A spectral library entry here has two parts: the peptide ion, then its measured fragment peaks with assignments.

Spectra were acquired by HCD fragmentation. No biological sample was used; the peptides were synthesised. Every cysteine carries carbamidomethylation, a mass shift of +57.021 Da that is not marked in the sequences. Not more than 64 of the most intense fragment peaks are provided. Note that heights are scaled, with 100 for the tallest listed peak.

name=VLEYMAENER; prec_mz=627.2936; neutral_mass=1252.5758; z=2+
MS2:
120.081: 8
129.102: 4
136.076: 3 [Imm-Y]
147.113: 11
175.119: 3 [y1]
185.165: 50 [a2]
207.113: 8
213.160: 63 [b2]
217.097: 3
235.108: 14
243.134: 5 [internal LE]
258.146: 2
275.171: 7
293.113: 4 [internal EY]
299.139: 5
304.162: 3 [y2]
327.134: 3
330.181: 18
342.202: 34 [b3]
348.192: 7
375.166: 3 [y6^2]
406.143: 5
406.198: 3 [internal LEY]
418.204: 11 [y3]
419.229: 6
422.240: 10
453.710: 7
456.697: 3 [y7^2]
477.271: 5 [a4]
478.256: 4
505.268: 11 [b4]
510.253: 47
512.213: 4 [y8-H2O^2]
521.219: 11 [y8^2]
523.223: 2
537.237: 3 [internal LEYM]
547.248: 20 [y4]
553.769: 28
559.298: 7
577.760: 11 [y9^2]
586.302: 4
586.795: 3
595.304: 60
599.304: 6
608.305: 3
609.292: 3
609.788: 4
618.290: 100 [y5]
636.306: 8 [b5]
706.335: 9
749.325: 40 [y6]
832.369: 5
835.376: 18
842.415: 4
906.414: 27
912.388: 50 [y7]
926.392: 5
979.436: 6
1019.501: 10
1023.415: 3 [y8-H2O]
1041.432: 63 [y8]
1106.525: 3
1107.500: 9
1154.517: 4 [y9]
Match confidence: firm

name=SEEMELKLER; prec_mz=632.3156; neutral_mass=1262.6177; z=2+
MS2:
129.102: 3
154.050: 3
171.077: 4
175.119: 26 [y1]
189.087: 31 [a2]
199.071: 3 [b2-H2O]
199.181: 9
217.082: 57 [b2]
227.176: 10
230.113: 2
243.080: 2 [internal EM-H2O]
243.134: 2 [internal EL]
261.090: 5 [internal EM]
268.166: 3
304.162: 14 [y2]
328.113: 4 [b3-H2O]
339.203: 2
340.260: 2
346.125: 49 [b3]
372.122: 3 [internal EEM-H2O]
390.133: 6 [internal EEM]
394.238: 2 [y6^2]
401.167: 2
417.246: 34 [y3]
449.170: 3 [a4]
459.156: 3 [b4-H2O]
459.758: 34 [y7^2]
477.165: 11 [b4]
515.274: 24 [y8-H2O^2]
519.214: 19
524.279: 100 [y8^2]
545.340: 39 [y4]
557.291: 2
575.755: 4
578.209: 3 [a5]
579.793: 5 [y9-H2O^2]
588.197: 6 [b5-H2O]
588.800: 20 [y9^2]
593.794: 2
599.787: 3
605.302: 7
606.208: 20 [b5]
614.307: 4
614.799: 5
617.311: 2
622.791: 2
623.312: 39 [precursor-H2O^2]
624.305: 4
658.425: 52 [y5]
691.298: 2 [a6]
701.279: 3 [b6-H2O]
719.290: 11 [b6]
769.458: 2 [y6-H2O]
777.304: 6
787.468: 47 [y6]
847.389: 2 [b7]
918.508: 40 [y7]
924.339: 7
960.472: 7 [b8]
995.474: 3
1029.536: 4 [y8-H2O]
1037.420: 9
1047.551: 40 [y8]
1089.514: 11 [b9]
Match confidence: firm

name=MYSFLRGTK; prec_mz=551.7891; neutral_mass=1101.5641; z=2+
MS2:
104.053: 7 [Imm-M]
129.102: 4 [y1-H2O]
130.087: 2 [y1-NH3]
136.076: 3 [Imm-Y]
147.113: 7 [y1]
222.095: 7
248.160: 2 [y2]
251.103: 1 [internal YS]
267.116: 100 [a2]
295.111: 34 [b2]
305.182: 4 [y3]
364.133: 3 [b3-H2O]
382.144: 9 [b3]
395.733: 5 [y7-H2O^2]
404.738: 21 [y7^2]
461.283: 6 [y4]
464.742: 1
469.734: 1 [b8-H2O^2]
477.262: 2 [y8-H2O^2]
478.738: 1 [b8^2]
483.205: 1
486.270: 31 [y8^2]
511.201: 2 [b4-H2O]
511.339: 1
519.278: 3
520.774: 2
523.241: 1
527.790: 3
529.779: 2
533.781: 3
534.273: 8
542.785: 40 [precursor-H2O^2]
543.778: 3
548.183: 1
555.436: 1
574.368: 11 [y5]
662.369: 1
680.374: 3
721.437: 14 [y6]
790.459: 4 [y7-H2O]
791.450: 3
798.398: 3 [b6]
808.469: 83 [y7]
855.412: 1 [b7]
953.525: 1 [y8-H2O]
956.468: 7 [b8]
971.532: 20 [y8]
974.478: 3
Match confidence: firm

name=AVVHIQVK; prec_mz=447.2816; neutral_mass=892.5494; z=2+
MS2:
129.102: 13 [y1-H2O]
130.086: 3 [y1-NH3]
143.118: 29 [a2]
147.113: 16 [y1]
157.134: 36
169.097: 3
171.113: 40 [b2]
185.129: 19
197.092: 9
214.119: 40
225.160: 5
240.134: 3
246.180: 5 [y2]
270.181: 9 [b3]
275.171: 3
285.155: 25
312.695: 23 [y5^2]
339.202: 24
355.216: 5
356.230: 6 [y3-H2O]
362.231: 100 [y6^2]
367.198: 7
374.239: 7 [y3]
379.246: 3 [a4]
384.224: 6
397.216: 3
402.225: 3
407.240: 11 [b4]
411.227: 3
411.763: 17 [y7^2]
419.548: 2
419.879: 7
420.209: 3
429.761: 2
435.209: 3
437.743: 19
438.236: 9
438.767: 14 [precursor-NH3^2]
440.880: 15
441.211: 30
441.545: 22
441.878: 10
478.276: 2 [internal VHIQ]
487.324: 21 [y4]
491.268: 3
509.272: 56
520.325: 6 [b5]
577.345: 2
608.341: 24
622.392: 4
624.383: 54 [y5]
648.389: 8 [b6]
679.377: 55
694.412: 3
706.367: 3
707.366: 17
708.367: 43
709.429: 28
723.451: 52 [y6]
747.455: 15 [b7]
765.456: 6
776.392: 3
793.422: 27
821.450: 3
Match confidence: firm

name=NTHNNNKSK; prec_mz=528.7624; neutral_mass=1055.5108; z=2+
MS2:
110.071: 2 [Imm-H]
129.102: 7 [y1-H2O]
147.113: 6 [y1]
187.144: 2
188.103: 4 [a2]
189.123: 2
201.124: 1
216.098: 4 [b2]
216.134: 3 [y2-H2O]
234.145: 11 [y2]
244.165: 1
251.103: 2
288.191: 2
291.121: 2
294.181: 1
335.146: 2 [b3-H2O]
353.157: 5 [b3]
362.240: 1 [y3]
412.213: 4 [y7-H2O^2]
412.706: 3 [y7-NH3^2]
414.751: 2
421.217: 46 [y7^2]
446.704: 2 [b8-H2O^2]
447.199: 1 [b8-NH3^2]
454.721: 3
455.710: 4 [b8^2]
462.733: 1 [y8-H2O^2]
464.714: 4
467.200: 3 [b4]
467.728: 6
471.294: 1
471.741: 12 [y8^2]
475.783: 1
476.280: 2 [y4]
476.731: 2
480.718: 2
489.231: 6
497.271: 2
497.741: 2
498.239: 2
501.309: 1
502.238: 2
502.732: 5
506.753: 2
510.750: 4
511.245: 15
511.740: 8
519.757: 58 [precursor-H2O^2]
520.251: 100 [precursor-NH3^2]
581.241: 1 [b5]
590.326: 3 [y5]
695.284: 2 [b6]
704.369: 12 [y6]
767.454: 2
768.461: 3
805.381: 1
806.356: 2 [b7-NH3]
814.380: 1
823.380: 6 [b7]
841.423: 9 [y7]
867.528: 1
874.384: 1
910.415: 2 [b8]
928.422: 2
Match confidence: firm

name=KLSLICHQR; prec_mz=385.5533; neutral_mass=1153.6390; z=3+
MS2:
110.071: 16 [Imm-H]
120.081: 20
129.102: 81
130.086: 10
133.043: 20 [Imm-C(cam)]
136.076: 13
147.113: 15
173.128: 38 [internal LS-CO]
175.119: 19 [y1]
197.165: 15
200.139: 10
201.123: 23 [internal LS]
220.622: 7 [y3^2]
239.114: 18
242.185: 5 [b2]
248.161: 8
254.149: 5
274.120: 6 [internal IC]
285.684: 23
289.162: 10
296.197: 11 [internal LSL-H2O]
300.637: 11 [y4^2]
303.177: 22 [y2]
314.208: 10 [internal LSL]
325.924: 7
336.190: 41
350.530: 6
357.179: 25 [y5^2]
359.862: 10
364.208: 5
367.209: 34
370.209: 5
373.871: 6
374.204: 7
379.878: 100 [precursor-NH3^3]
413.721: 20 [y6^2]
425.277: 9 [b4-NH3]
430.738: 5
434.256: 5
440.236: 40 [y3]
442.302: 12 [b4]
457.237: 78 [y7^2]
461.728: 9
463.758: 20
482.271: 9
484.780: 16
489.773: 5
504.774: 8 [y8-H2O^2]
505.241: 13
512.813: 7
513.779: 71 [y8^2]
520.299: 6
538.361: 6 [b5-NH3]
550.300: 17
555.386: 7 [b5]
570.361: 29
574.317: 6
600.267: 62 [y4]
608.343: 7
653.399: 6
671.370: 11
713.351: 35 [y5]
826.434: 8 [y6]
913.467: 5 [y7]
Match confidence: firm